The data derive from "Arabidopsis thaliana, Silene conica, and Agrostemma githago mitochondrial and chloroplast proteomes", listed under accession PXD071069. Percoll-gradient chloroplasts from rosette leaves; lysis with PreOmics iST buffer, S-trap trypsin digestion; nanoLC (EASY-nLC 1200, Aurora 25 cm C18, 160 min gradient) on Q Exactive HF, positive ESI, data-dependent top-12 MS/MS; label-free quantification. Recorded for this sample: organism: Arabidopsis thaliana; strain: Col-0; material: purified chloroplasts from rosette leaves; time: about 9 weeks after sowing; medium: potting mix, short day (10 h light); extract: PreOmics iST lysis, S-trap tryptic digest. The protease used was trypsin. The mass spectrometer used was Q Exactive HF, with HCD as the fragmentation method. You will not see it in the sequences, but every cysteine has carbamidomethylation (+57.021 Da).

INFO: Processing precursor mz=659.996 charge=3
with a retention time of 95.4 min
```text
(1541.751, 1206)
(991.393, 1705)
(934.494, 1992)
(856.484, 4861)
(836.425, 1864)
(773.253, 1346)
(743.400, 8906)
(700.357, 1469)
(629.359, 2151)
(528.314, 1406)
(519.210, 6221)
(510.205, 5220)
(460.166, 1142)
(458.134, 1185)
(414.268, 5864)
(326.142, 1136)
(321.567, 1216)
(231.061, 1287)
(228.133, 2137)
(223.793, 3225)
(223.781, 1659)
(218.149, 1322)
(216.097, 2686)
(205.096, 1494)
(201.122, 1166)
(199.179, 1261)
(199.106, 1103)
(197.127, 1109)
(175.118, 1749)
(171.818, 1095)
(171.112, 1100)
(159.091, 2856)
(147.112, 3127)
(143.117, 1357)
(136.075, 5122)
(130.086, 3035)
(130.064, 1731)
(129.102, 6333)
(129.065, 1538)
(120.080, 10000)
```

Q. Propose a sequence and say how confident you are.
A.
  AGESDYESLGIINTNPVAK, 0.99

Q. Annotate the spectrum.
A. 743.40 [y7]; 129.10 [y1-H2O]; 414.27 [y4]; 136.08 [immonium Y]; 856.48 [y8]; 147.11 [y1]; 130.09 [y1-NH3]; 629.36 [y6]; 991.39 [b10-H2O]; 129.07 [b2]; 528.31 [y5]; 218.15 [y2]; 201.12 [y2-NH3]; 460.17 [b5]

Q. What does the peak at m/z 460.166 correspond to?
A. At m/z 460.166: b5, corresponding to the first 5 residues (AGESD), charge 1+.

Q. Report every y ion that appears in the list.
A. y1, y2, y4, y5, y6, y7 and y8.

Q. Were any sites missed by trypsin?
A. Zero missed sites.